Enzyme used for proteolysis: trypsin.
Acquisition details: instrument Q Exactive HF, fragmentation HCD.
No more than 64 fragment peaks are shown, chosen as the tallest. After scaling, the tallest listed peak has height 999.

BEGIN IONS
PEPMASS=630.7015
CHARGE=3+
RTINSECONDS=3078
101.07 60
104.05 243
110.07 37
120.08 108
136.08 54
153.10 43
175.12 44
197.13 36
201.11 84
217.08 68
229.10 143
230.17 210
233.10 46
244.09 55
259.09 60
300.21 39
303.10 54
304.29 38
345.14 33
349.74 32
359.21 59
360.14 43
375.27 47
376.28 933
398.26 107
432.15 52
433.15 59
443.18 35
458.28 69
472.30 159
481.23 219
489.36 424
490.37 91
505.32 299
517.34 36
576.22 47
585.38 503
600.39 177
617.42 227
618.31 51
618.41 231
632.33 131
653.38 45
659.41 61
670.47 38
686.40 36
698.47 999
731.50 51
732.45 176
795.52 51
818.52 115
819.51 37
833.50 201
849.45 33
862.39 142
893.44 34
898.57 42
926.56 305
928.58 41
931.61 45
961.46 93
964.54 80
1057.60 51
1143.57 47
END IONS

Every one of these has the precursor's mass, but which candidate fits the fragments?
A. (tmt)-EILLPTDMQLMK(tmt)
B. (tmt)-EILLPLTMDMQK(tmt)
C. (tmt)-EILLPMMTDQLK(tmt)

(tmt)-EILLPMMTDQLK(tmt), listed as C. In terms of matched b and y ions, the counts are 6 for A, 6 for B and 13 for C.

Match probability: 0.99
Labelled peaks:
mz,ion
101.07,imm Q
104.05,imm M
201.11,internal-PM-CO
217.08,internal-TD
229.10,internal-PM
230.17,tag ion
233.10,internal-MT
244.09,internal-DQ
345.14,internal-TDQ
359.21,b1
360.14,internal-PMM
376.28,y1
472.30,b2
489.36,y2
576.22,internal-PMMTD
585.38,b3
600.39,y3-NH3
617.42,y3
670.47,a4
698.47,b4
732.45,y4
795.52,b5
833.50,y5
898.57,a6
926.56,b6
964.54,y6
1057.60,b7